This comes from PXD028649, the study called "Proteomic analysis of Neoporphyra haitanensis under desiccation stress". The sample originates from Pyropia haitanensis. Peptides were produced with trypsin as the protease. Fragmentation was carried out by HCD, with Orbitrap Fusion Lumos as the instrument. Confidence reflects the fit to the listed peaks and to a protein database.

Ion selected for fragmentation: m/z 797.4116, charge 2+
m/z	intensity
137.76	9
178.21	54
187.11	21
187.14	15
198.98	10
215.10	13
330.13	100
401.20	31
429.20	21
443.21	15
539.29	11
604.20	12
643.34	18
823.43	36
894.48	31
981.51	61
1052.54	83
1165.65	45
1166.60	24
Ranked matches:
#1 VDDVIASAGVQQTYK (99%)
Formula: C69H112N18O25; Share of listed intensity explained: 64%; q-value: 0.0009; From protein: Uncharacterized protein (I4F81_001470, A0ACC3BLM8); Residues: 679-693
Matched peaks: 539.29 is y4+, 823.43 is y7+, 894.48 is y8+, 981.51 is y9+, 1052.54 is y10+, 215.10 is b2+, 330.13 is b3+, 429.20 is b4+, 187.11 is a2+, 443.21 is internal DDVI